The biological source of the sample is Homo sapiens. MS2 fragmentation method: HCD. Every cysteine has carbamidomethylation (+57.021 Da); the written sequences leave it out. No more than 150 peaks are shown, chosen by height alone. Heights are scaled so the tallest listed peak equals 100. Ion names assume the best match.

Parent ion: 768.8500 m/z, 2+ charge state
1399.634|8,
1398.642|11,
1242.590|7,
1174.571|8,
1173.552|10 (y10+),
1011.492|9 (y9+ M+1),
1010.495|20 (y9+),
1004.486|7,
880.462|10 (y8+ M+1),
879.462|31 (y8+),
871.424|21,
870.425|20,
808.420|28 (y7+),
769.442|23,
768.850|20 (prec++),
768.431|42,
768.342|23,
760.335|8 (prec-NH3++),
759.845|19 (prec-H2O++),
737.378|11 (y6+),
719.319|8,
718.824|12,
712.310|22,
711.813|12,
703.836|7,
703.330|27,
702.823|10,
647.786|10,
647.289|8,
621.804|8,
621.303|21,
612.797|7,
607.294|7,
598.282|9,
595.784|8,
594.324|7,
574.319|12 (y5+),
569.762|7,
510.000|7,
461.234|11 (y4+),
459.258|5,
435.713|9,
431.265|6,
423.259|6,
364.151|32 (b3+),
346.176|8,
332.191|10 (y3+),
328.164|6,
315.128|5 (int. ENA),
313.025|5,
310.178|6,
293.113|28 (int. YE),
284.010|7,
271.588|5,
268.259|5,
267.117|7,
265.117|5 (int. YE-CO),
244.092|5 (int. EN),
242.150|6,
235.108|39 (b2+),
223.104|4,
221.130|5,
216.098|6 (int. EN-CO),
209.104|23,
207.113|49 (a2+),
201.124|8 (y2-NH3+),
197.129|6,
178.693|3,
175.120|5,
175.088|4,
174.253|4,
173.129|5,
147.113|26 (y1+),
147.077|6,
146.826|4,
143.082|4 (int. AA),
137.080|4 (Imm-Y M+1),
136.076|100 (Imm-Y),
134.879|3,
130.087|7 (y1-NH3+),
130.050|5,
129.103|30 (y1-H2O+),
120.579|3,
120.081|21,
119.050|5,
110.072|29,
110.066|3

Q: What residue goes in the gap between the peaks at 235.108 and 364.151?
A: The observed gap, 129.043, agrees with the residue mass of glutamate (E), 129.043.

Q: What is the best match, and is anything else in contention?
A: AYEYMAAYIENAK (90%)

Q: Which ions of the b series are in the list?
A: b2 and b3.

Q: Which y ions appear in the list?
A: y1, y3, y4, y5, y6, y7, y8, y9 and y10.

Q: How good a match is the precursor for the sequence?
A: Since the calculated m/z is 768.8556, the error works out to -7.3 ppm.

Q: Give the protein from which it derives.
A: COP9 signalosome complex subunit 5 (COPS5, Q92905), residues 113 to 125.